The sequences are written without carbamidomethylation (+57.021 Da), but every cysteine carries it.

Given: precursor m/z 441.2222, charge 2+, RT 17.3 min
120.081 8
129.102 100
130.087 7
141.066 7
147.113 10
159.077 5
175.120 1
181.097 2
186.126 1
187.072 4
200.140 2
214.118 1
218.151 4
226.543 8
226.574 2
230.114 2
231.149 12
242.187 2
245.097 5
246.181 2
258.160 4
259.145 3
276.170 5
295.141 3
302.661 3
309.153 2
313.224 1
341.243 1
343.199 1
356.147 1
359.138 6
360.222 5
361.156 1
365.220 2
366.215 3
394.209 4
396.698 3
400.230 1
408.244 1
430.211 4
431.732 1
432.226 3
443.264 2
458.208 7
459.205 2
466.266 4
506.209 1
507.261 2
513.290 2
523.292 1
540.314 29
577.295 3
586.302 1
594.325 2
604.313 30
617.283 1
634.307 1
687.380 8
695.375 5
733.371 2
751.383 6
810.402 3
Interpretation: ADTQTFAK, probability 99%
Modified residues: none; Formula: C38H60N10O14; Calculated mass: 880.4290 Da; Mass error: +0.9 ppm; Matched intensity: 45%; Bonds covered: 7 of 7; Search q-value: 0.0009; Protein: Fe-S oxidoreductase (Ferpe_0414, H9UAL1); Protein's organism: Fervidobacterium pennivorans; Precursor neutral mass: 880.430 Da; Order not fixed by the main ion series: none
Fragment matches: 120.081 [Imm-F]; 129.102 [y1-H2O]; 130.087 [y1-NH3]; 147.113 [y1]; 159.077 [a2]; 187.072 [b2]; 200.140 [y2-H2O]; 218.151 [y2]; 365.220 [y3]; 396.698 [y7-H2O++]; 466.266 [y4]; 577.295 [y5-NH3]; 594.325 [y5]; 695.375 [y6]; 810.402 [y7]
Further peaks fit a co-eluting peptide: KFPM(+15.99)NVK [z=2] - 246.181 [y2]; 276.170 [b2]; 360.222 [y3]; 507.261 [y4]; 604.313 [y5]; 634.307 [b5]; 733.371 [b6]; 751.383 [y6]

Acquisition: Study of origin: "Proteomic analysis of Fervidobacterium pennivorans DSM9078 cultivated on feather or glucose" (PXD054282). This one is from Fervidobacterium pennivorans DSM 9078. The peptides come from proteins digested with trypsin. Instrument used: Orbitrap Exploris 480.